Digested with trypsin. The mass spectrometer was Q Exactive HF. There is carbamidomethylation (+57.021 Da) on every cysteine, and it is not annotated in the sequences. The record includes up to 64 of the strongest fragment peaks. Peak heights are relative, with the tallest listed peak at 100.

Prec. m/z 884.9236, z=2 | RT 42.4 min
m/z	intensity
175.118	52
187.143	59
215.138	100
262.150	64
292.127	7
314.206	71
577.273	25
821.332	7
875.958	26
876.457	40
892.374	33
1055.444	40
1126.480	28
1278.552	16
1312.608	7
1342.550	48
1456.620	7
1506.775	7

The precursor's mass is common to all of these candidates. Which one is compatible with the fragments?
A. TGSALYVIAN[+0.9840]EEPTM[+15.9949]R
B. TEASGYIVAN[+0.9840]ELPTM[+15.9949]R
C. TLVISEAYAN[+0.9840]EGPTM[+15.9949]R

The answer is TLVISEAYAN[+0.9840]EGPTM[+15.9949]R, option C.

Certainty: 95%
Fragment ions:
- 175.118: y(1)
- 577.273: y(5)
- 892.374: y(8)
- 1055.444: y(9)
- 1126.480: y(10)
- 1342.550: y(12)
- 215.138: b(2)
- 314.206: b(3)
- 1278.552: y(12)-CH4SO
- 187.143: a(2)